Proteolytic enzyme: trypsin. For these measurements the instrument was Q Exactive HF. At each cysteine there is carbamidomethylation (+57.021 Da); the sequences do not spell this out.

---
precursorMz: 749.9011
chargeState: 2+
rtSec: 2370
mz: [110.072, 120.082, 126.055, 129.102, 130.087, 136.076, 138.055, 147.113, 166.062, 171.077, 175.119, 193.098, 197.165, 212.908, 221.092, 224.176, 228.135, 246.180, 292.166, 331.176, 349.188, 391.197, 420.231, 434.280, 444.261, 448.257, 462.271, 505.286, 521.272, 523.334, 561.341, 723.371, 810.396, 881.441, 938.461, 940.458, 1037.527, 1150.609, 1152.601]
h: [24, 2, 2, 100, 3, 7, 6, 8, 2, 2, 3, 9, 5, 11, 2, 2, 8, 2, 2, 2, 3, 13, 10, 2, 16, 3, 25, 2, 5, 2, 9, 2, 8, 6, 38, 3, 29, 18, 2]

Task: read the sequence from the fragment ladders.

The precursor at m/z 749.9011 with charge 2+ has a neutral mass of 1497.788 Da.

Stepping through the y ions from the C-terminus, beginning from water plus a proton (19.018):
y1 147.113: +128.095 = K
y3 420.231: +273.118 = a gap (could be C(+57.02) + L/I, or S + W, in either order)
y4 521.272: +101.041 = T
y6 723.371: +202.099 = maybe T + T
y7 810.396: +87.025 = S
y8 881.441: +71.045 = A
y9 938.461: +57.020 = G
y10 1037.527: +99.066 = V
y11 1150.609: +113.082 = L/I
Step from the last y ion to MH+: 348.19 = an unresolved gap

Stepping through the b ions from the N-terminus, beginning from a proton (1.007):
b2 221.092: +220.085 = a gap (could be G + Y, in either order)
b3 349.188: +128.096 = K
b4 462.271: +113.083 = L/I
b5 561.341: +99.070 = V

Combined: [220.085]KLVGAS[202.099]T[273.118]K. These steps give only the mass of each gap. L is written for L/I.

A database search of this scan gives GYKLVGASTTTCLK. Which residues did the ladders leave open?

220.085 Da is GY, whose residues add up to 220.085.
202.099 Da is TT, whose residues add up to 202.095.
273.118 Da is C[+57.0215]L, whose residues add up to 273.115.
Its calculated mass is 1497.786 Da, and the precursor gives 1497.788.

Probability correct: 99%
Ion assignments: [(129.102, "y1-H2O"), (130.087, "y1-NH3"), (136.076, "imm Y"), (147.113, "y1"), (193.098, "a2"), (221.092, "b2"), (228.135, "internal-VGA"), (292.166, "internal-YK"), (331.176, "b3-H2O"), (349.188, "b3"), (420.231, "y3"), (444.261, "b4-H2O"), (462.271, "b4"), (521.272, "y4"), (561.341, "b5"), (723.371, "y6"), (810.396, "y7"), (881.441, "y8"), (938.461, "y9"), (1037.527, "y10"), (1150.609, "y11")]